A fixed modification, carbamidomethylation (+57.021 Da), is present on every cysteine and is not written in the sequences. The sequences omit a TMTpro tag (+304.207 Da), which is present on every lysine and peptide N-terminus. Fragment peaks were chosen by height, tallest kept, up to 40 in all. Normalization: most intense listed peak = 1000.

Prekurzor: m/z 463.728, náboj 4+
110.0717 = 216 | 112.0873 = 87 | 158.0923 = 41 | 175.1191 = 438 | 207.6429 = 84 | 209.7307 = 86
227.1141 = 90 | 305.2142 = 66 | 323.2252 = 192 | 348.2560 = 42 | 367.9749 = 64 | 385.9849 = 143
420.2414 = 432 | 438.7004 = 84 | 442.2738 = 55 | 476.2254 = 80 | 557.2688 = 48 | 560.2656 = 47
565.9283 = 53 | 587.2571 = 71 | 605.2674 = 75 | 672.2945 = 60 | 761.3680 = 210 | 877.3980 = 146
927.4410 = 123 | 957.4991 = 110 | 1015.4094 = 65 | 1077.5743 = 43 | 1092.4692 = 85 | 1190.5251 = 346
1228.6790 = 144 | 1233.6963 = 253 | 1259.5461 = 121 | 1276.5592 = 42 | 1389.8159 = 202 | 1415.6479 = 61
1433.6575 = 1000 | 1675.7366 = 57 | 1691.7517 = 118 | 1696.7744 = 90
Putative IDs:
* DSRPSEDREWDR 99%
Formula: C70[13C]7H119N23[15N]2O28
Share of listed intensity explained: 29%
Bonds covered: 7 of 11
Protein: Eukaryotic translation initiation factor 3 subunit A (EIF3A, A0A9F2Q4L5)
Species: Python bivittatus
Neutral mass: 1850.883 Da
Order not shown by the fragments: S2-P4, S5-E6, W10-D11
Fragment ions: 175.1191 -> y1 | 420.2414 -> b1 | 761.3680 -> y5 | 112.0873 -> imm. R-NH3 | 1092.4692 -> y8 | 438.7004 -> y6++ | 476.2254 -> y3 | 605.2674 -> y4 | 587.2571 -> y4-H2O | 305.2142 -> intact tag | 158.0923 -> y1-NH3

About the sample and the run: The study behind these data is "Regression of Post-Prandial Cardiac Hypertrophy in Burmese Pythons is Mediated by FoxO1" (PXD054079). The biological material was derived from Python bivittatus. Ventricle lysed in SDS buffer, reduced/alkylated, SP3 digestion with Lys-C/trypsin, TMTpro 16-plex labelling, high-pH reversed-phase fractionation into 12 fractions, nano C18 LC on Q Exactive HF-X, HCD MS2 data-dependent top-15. Sample conditions: material: heart ventricle tissue; mixed: pooled feeding timepoints (TMT multiplex). For digestion, trypsin was used. The mass spectrometer was Q Exactive HF-X. Fragments with a clear isotope pattern were recalculated as singly charged ions.